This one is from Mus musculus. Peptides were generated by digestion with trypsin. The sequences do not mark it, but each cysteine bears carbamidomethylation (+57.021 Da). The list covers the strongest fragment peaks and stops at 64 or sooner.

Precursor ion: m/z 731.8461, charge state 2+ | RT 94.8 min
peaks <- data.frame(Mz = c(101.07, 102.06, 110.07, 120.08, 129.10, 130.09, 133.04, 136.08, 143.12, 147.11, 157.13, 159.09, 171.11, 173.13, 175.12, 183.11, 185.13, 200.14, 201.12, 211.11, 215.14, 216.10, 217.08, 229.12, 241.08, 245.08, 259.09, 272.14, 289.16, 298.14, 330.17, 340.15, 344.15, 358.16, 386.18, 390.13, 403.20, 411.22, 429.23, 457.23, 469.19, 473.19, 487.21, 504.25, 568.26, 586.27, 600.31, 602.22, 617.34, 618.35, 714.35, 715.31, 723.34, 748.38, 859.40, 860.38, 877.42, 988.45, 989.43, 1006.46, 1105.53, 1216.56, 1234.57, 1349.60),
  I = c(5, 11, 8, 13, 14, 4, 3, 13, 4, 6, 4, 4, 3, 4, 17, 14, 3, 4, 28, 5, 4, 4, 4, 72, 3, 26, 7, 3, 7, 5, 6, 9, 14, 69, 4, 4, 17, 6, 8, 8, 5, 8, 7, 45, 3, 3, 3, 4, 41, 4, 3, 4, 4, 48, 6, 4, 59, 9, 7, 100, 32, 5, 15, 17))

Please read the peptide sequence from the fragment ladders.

Since the precursor at m/z 731.8461 has charge 2+, its neutral mass is 1461.678 Da.

With water plus a proton (19.018) as the starting point, the y ladder from the C-terminus reads:
y1 175.12: +156.10 = R
y2 289.16: +114.04 = N
y3 403.20: +114.04 = N
y4 504.25: +101.05 = T
y5 617.34: +113.09 = L/I
y6 748.38: +131.04 = M
y7 877.42: +129.04 = E
y8 1006.46: +129.04 = E
y9 1105.53: +99.07 = V
y10 1234.57: +129.04 = E
y11 1349.60: +115.03 = D
Whole peptide (MH+) minus the last y ion: 113.08 = L/I

Start at 1.007 (a proton) and follow the b series from the N-terminus:
b2 229.12: +228.11 = possibly D + L/I, or E + V, or M + P
b3 358.16: +129.04 = E
b4 457.23: +99.07 = V
b5 586.27: +129.04 = E
b6 715.31: +129.04 = E

For the matched peptide, IDEVEEMLTNNR, the calculated mass is 1461.677 Da. Caveat: nothing in these steps tells L from I.

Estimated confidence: 99%
Annotation: 102.06 (imm(E)), 175.12 (y1), 201.12 (a2), 211.11 (b2-H2O), 215.14 (int. LT), 216.10 (int. TN), 217.08 (int. DE-CO), 229.12 (b2), 241.08 (int. EE-H2O), 245.08 (int. DE), 259.09 (int. EE), 272.14 (y2-NH3), 289.16 (y2), 330.17 (a3), 340.15 (b3-H2O), 344.15 (int. DEV), 358.16 (b3), 386.18 (y3-NH3), 390.13 (int. EEM), 403.20 (y3), 429.23 (a4), 457.23 (b4), 473.19 (int. DEVE), 504.25 (y4), 568.26 (b5-H2O), 586.27 (b5), 600.31 (y5-NH3), 617.34 (y5), 715.31 (b6), 723.34 (precursor-NH3^2), 748.38 (y6), 859.40 (y7-H2O), 860.38 (y7-NH3), 877.42 (y7), 988.45 (y8-H2O), 989.43 (y8-NH3), 1006.46 (y8), 1105.53 (y9), 1216.56 (y10-H2O), 1234.57 (y10), 1349.60 (y11)